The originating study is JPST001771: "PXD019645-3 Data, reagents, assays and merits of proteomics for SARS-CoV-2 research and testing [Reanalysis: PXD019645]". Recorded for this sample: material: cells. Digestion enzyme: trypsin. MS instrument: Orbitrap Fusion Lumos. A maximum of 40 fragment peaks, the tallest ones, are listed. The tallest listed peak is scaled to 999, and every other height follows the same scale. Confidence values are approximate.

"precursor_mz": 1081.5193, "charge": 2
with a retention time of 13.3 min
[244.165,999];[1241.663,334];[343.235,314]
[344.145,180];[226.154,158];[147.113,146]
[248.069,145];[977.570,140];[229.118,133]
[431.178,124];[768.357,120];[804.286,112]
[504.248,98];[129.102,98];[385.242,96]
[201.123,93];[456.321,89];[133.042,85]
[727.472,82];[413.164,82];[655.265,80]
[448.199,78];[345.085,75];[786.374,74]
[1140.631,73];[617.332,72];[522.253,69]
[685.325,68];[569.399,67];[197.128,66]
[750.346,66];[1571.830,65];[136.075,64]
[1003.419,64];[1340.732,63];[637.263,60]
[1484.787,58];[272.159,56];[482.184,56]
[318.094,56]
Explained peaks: 147.113 y1 | 244.165 y2 | 343.235 y3 | 456.321 y4 | 569.399 y5 | 727.472 y7 | 977.570 y9 | 1140.631 y10 | 1241.663 y11 | 1340.732 y12 | 1484.787 y14 | 1571.830 y15 | 229.118 b2 | 344.145 b3 | 431.178 b4 | 129.102 y1-18 | 226.154 y2-18 | 413.164 b4-18 | 804.286 b8-18 | 201.123 a2 | 197.128 VP internal | 248.069 SC(cam) internal | 272.159 SAL internal | 318.094 DDS internal | 385.242 SALI internal | 133.042 immonium C(cam) | 136.075 immonium Y
Candidate: LDDSC(cam)SGSVTYSYSALIVPK, 99%
Modified residues: carbamidomethylation on C5; Chemical formula: C94H148N22O34S; Mass error: -0.4 ppm; Bonds covered: 15 of 19; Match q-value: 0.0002; Precursor neutral mass: 2161.024 Da